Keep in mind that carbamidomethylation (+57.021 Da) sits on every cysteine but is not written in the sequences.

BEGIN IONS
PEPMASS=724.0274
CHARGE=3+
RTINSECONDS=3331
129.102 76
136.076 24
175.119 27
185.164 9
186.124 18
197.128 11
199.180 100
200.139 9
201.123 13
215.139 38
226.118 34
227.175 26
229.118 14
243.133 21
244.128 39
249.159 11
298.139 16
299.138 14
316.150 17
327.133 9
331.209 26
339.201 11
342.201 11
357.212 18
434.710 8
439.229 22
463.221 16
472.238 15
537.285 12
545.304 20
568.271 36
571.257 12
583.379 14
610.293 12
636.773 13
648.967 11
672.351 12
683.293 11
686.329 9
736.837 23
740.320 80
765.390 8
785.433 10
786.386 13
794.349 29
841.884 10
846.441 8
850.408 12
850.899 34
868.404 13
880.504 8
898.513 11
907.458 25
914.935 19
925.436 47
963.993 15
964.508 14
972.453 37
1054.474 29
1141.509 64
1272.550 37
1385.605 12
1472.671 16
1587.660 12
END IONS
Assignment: LIDKLDSLMSEGKGDETYR
Certainty: 99%
Other possibilities: n/a
Mods: none | Formula: C92H152N24O34S | Calculated mass: 2169.0623 Da | Precursor mass error: -0.9 ppm | Cleavages seen: 17 of 18 | Precursor neutral mass: 2169.060 Da
Annotation: {"y1": 175.119, "y3": 439.229, "y4": 568.271, "y5": 683.293, "y6": 740.320, "y7^2+": 434.710, "y8": 925.436, "y8^2+": 463.221, "y9": 1054.474, "y10": 1141.509, "y10^2+": 571.257, "y11": 1272.550, "y11^2+": 636.773, "y13": 1472.671, "y13^2+": 736.837, "y14^2+": 794.349, "y15^2+": 850.899, "y16^2+": 914.935, "y16^3+": 610.293, "y17^2+": 972.453, "y18^3+": 686.329, "b2": 227.175, "b3": 342.201, "b5": 583.379, "b7": 785.433, "b8": 898.513, "y7-H2O": 850.408, "y15-H2O^2+": 841.884, "b8-H2O": 880.504, "a2": 199.180, "internal-GK": 186.124, "internal-SL": 201.123, "internal-ID": 229.118, "internal-DK": 244.128, "internal-LDS-H2O": 298.139, "internal-LDS": 316.150, "internal-IDK": 357.212, "internal-DKLD": 472.238, "imm Y": 136.076}

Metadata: The sample was prepared from Homo sapiens. Recorded for this sample: clinical group: histologically normal; time: adult; material: spinal cord; extract: basic reversed-phase peptide fractionation; method: basic reversed-phase fractionation, LTQ Orbitrap Elite; fraction: 20. The enzyme used for digestion was trypsin. MS/MS fragmentation: HCD.